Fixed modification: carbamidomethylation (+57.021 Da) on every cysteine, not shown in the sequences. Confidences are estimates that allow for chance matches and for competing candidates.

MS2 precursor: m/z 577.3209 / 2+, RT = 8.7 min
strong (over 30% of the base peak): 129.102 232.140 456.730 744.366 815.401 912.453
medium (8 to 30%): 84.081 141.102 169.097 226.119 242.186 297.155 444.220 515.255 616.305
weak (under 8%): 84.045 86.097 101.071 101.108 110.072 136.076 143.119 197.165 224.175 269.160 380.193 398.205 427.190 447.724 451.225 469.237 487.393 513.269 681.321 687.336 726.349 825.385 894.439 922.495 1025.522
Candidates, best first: {"KLPAGATAPDGR": "99%"}
Modified residues: none | Theoretical neutral mass: 1152.6251 Da | Precursor error: +1.8 ppm | Intensity explained: 78% | Cleavages seen: 9 of 11 | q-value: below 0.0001 | Source protein: asparagine--tRNA ligase (SMACR_02218, A0A8S8ZUV0) | Species: Sordaria macrospora | Observed mass: 1152.627 Da
Assigned peaks: y2 +GR (232.140) | y4 +PD (444.220) | y5 +A (515.255) | y6 +T (616.305) | y7 +A (687.336) | y8 +G (744.366) | y9 +A (815.401) | y10 +P (912.453) | y10²⁺ (456.730) | y11²⁺ +L (513.269) | b2 +KL (242.186) | b10 (922.495) | y4-NH3 (427.190) | y8-H2O (726.349) | y10-H2O (894.439) | y10-H2O²⁺ (447.724) | b2-H2O (224.175) | a1 (101.108) | int(PA-CO) (141.102) | int(PA) (169.097) | int(PAG) (226.119) | int(PAGA) (297.155) | int(PAGAT) (398.205) | int(PAGATA) (469.237) | imm(K-NH3) (84.081) | imm(L/I) (86.097)

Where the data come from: Sample organism: Sordaria macrospora. Sample details: strain: R19027 (wild type); genotype: wild type; genome: PRJNA391581; material: mycelium; time: 7 days; medium: BMM liquid medium; method: trypsin digestion, pH 8. Digestion: trypsin.